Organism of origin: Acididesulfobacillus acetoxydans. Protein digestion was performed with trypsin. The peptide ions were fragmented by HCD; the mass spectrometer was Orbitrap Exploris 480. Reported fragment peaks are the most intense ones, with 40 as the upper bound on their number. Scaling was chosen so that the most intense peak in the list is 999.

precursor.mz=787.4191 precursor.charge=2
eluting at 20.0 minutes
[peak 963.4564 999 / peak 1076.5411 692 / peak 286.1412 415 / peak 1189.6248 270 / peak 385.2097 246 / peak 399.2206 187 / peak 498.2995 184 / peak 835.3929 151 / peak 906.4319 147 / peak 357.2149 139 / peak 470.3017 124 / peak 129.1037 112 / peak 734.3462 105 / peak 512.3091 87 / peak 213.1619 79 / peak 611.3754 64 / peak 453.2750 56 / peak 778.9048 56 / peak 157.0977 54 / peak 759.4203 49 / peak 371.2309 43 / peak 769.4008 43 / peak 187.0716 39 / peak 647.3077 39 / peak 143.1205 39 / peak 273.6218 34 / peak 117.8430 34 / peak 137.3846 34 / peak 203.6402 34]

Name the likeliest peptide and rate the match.
VGEVILGATSEQGGTR [secure, 99%]

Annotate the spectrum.
129.1037: a2
157.0977: b2
187.0716: int GE
213.1619: int VI
286.1412: b3
357.2149: a4
385.2097: b4
470.3017: a5
498.2995: b5
611.3754: b6
647.3077: y6
734.3462: y7
778.9048: precursor-NH3²⁺
835.3929: y8
906.4319: y9
963.4564: y10
1076.5411: y11
1189.6248: y12

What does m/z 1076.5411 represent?
The identity of the m/z 1076.5411 peak is y11: the last 11 residues (LGATSEQGGTR), charge 1+.

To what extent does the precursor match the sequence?
Theoretical m/z = 787.4127, thus error = +8.2 ppm.